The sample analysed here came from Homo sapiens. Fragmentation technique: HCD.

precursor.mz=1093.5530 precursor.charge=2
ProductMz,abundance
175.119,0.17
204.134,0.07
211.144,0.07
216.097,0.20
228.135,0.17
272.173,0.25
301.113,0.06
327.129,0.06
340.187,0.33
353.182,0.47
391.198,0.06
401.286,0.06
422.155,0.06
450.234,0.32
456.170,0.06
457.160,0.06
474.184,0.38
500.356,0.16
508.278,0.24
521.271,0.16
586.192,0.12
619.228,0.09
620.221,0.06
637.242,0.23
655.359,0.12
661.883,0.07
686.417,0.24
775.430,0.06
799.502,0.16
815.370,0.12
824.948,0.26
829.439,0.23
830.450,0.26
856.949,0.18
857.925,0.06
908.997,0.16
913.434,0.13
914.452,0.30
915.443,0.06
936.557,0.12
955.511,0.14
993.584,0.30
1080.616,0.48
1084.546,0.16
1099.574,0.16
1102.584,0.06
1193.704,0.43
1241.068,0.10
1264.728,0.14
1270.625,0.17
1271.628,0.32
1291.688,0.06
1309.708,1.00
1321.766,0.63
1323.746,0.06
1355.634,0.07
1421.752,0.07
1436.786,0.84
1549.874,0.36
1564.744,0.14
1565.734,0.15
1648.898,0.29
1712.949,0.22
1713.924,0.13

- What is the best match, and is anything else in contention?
  NTEEYIDGALSGHLGEVLIR, almost certain, 99%

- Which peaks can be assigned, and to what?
  175.119: y1
216.097: b2
327.129: b3-H2O
401.286: y3
422.155: internal-EEY
456.170: b4-H2O
457.160: b4-NH3
474.184: b4
500.356: y4
619.228: b5-H2O
620.221: b5-NH3
637.242: b5
686.417: y6
775.430: y15++
799.502: y7
936.557: y8
993.584: y9
1080.616: y10
1084.546: p-H2O++
1193.704: y11
1264.728: y12
1321.766: y13
1436.786: y14
1549.874: y15
1712.949: y16

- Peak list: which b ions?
  b2, b4 and b5.

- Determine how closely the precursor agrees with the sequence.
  -4.6 ppm, based on a calculated m/z of 1093.5580.

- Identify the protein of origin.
  Small nuclear ribonucleoprotein F (SNRPF, P62306), residues 46 to 65.